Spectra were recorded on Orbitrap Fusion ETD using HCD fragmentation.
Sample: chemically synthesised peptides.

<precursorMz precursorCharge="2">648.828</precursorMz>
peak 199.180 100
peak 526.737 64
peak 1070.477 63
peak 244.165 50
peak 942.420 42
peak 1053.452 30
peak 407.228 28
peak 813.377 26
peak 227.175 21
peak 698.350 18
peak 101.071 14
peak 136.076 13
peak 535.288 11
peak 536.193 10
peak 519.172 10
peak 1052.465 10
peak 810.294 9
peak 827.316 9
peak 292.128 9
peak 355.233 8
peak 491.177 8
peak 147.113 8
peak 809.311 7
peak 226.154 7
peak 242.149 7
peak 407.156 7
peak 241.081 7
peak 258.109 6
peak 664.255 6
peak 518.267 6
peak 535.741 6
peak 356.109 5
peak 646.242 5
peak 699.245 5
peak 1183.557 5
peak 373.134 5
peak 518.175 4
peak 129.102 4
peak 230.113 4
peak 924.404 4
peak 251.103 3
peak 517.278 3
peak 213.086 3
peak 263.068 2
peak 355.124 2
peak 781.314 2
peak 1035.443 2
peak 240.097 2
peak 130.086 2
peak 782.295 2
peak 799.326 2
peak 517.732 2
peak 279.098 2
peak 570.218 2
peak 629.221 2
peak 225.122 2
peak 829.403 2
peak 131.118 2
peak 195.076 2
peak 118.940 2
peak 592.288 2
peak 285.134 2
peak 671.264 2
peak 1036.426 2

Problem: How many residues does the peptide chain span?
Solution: Length: 10 residues.

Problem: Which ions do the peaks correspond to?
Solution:
147.113  y1
244.165  y2
407.228  y3
535.288  y4
698.350  y5
813.377  y6
942.420  y7
1070.477  y8
535.741  y8^2
1183.557  y9
592.288  y9^2
227.175  b2
355.233  b3
129.102  y1-18
130.086  y1-17
226.154  y2-18
517.278  y4-18
924.404  y7-18
1052.465  y8-18
526.737  y8-18^2
199.180  a2
230.113  int QE-28
240.097  int QE-18
242.149  int IQ
251.103  int DY-28
258.109  int QE
279.098  int DY
292.128  int YQ
355.124  int QED-18
373.134  int QED
407.156  int DYQ
536.193  int QEDY
570.218  int DYQY
101.071  Q immonium
136.076  Y immonium

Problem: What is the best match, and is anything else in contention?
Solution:
1) LIQEDYQYPK, 99%

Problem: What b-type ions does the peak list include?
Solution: b2 and b3.

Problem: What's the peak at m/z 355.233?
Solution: You are looking at b3 at m/z 355.233, which corresponds to the first 3 residues (LIQ), charge 1+.